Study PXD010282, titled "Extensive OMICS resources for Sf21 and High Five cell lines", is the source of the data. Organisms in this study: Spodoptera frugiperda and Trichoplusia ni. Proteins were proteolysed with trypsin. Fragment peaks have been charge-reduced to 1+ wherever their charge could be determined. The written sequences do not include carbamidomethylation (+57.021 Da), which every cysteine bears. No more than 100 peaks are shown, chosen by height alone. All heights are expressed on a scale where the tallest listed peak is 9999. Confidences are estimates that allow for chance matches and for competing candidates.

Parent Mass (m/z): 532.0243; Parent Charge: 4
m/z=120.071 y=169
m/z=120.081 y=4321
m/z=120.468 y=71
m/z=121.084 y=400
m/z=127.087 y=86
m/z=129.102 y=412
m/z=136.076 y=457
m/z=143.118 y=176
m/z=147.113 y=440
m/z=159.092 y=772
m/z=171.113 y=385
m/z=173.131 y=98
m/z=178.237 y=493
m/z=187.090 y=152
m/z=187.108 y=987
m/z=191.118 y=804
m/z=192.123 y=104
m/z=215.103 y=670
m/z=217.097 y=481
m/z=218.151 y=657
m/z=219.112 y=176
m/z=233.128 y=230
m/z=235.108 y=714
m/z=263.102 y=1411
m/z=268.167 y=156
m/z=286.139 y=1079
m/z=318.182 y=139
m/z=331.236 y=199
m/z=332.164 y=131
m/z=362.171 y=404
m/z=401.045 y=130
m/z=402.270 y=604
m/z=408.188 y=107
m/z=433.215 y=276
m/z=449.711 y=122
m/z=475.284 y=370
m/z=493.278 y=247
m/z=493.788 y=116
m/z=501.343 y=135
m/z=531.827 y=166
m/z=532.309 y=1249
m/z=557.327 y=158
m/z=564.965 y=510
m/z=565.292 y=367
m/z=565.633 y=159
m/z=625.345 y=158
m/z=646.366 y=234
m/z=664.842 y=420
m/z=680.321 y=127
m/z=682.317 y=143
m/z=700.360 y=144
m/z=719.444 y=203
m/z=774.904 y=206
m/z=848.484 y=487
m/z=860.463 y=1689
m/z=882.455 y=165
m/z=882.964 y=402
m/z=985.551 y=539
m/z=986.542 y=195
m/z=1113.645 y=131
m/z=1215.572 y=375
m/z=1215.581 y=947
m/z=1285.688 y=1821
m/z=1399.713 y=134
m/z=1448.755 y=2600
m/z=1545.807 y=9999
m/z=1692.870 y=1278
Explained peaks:
147.113 → y1 +K
218.151 → y2 +A
331.236 → y3 +L
402.270 → y4 +A
501.343 → y5 +V
719.444 → y7 +AF
848.484 → y8 +E
985.551 → y9 +H
493.278 → y9 2+
1113.645 → y10 +K
557.327 → y10 2+
1285.688 → y12 +GD
1448.755 → y13 +Y
1545.807 → y14 +P
1692.870 → y15 +F
564.965 → y15 3+
882.455 → y16 2+ +A
263.102 → b2 +FD
362.171 → b3 +V
433.215 → b4 +A
129.102 → y1-H2O
235.108 → a2
143.118 → internal-VA-CO
171.113 → internal-VA
187.108 → internal-DV-CO
191.118 → internal-AF-CO
215.103 → internal-DV
219.112 → internal-AF
286.139 → internal-DVA
318.182 → internal-VAF
120.081 → imm F
136.076 → imm Y
121.084 → imm F isotope
192.123 → internal-AF-CO isotope
Best candidate: FDVAFPYGDKHEAFVALAK
Confidence in the match: confident
Mods: none
Elemental formula: C102H145N23O27
Monoisotopic mass: 2124.0680 Da
Error: +0.0 ppm
Share of listed intensity explained: 75%
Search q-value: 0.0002
Protein match: Endoplasmic reticulum resident protein 29 (LOC113493769, A0A7E5VHB1)